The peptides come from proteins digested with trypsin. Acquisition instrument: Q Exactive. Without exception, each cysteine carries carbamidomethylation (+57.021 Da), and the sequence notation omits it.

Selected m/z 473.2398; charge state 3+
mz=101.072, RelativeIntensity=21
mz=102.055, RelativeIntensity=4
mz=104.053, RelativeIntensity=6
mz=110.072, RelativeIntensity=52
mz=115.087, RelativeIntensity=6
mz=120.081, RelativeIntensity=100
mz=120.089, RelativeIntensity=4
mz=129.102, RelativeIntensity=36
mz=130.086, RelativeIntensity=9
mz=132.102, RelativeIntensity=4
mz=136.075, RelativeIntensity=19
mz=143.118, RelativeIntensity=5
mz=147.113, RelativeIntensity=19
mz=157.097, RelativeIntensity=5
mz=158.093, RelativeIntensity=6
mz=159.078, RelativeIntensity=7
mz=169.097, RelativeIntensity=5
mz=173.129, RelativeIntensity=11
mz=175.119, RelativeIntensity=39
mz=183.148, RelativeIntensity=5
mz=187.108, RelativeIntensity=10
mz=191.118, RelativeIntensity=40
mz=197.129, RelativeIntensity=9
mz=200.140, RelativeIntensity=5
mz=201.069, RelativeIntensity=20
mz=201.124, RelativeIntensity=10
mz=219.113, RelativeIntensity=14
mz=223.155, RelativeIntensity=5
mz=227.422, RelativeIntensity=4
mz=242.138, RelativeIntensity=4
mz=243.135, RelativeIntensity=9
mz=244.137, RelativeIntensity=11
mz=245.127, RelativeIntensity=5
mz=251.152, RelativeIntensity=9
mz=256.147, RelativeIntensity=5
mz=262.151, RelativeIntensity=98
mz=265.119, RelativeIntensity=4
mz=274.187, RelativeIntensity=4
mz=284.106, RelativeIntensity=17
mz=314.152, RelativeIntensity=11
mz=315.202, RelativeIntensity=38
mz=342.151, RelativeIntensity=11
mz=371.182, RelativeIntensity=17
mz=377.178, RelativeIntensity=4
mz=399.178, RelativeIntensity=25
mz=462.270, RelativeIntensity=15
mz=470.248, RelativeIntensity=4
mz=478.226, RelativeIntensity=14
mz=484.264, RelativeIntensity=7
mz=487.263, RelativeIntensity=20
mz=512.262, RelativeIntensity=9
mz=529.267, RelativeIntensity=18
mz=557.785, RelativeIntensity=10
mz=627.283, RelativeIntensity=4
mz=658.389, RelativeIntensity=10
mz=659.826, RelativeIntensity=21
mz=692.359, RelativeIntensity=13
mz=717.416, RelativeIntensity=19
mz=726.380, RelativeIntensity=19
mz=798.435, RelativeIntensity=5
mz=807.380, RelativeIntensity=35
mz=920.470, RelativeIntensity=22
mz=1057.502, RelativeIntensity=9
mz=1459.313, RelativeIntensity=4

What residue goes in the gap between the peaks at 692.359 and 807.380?
Spacing 115.021 -> aspartate (D), residue mass 115.027.

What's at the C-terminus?
Arginine, written R.

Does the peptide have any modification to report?
The answer is no.

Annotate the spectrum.
175.119	y1
262.151	y2
377.178	y3
478.226	y4
692.359	y6
807.380	y7
920.470	y8
529.267	y9(2+)
659.826	y12(2+)
157.097	b2
158.093	y1-NH3
245.127	y2-NH3
512.262	b10-H2O(2+)
129.102	a2
223.155	internal HI-CO
251.152	internal HI
399.178	internal GGFH
110.072	Imm-H
120.081	Imm-F

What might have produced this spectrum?
VGGFHIDTLTDSR (0.99)

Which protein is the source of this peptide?
histidine kinase (MXAN_2606, Q1D948), residues 128 to 140.

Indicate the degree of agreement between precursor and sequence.
With a calculated m/z of 473.2405, the error comes to -1.5 ppm.

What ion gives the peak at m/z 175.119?
The signal at m/z 175.119 is annotated y1: the last residue (R), charge 1+.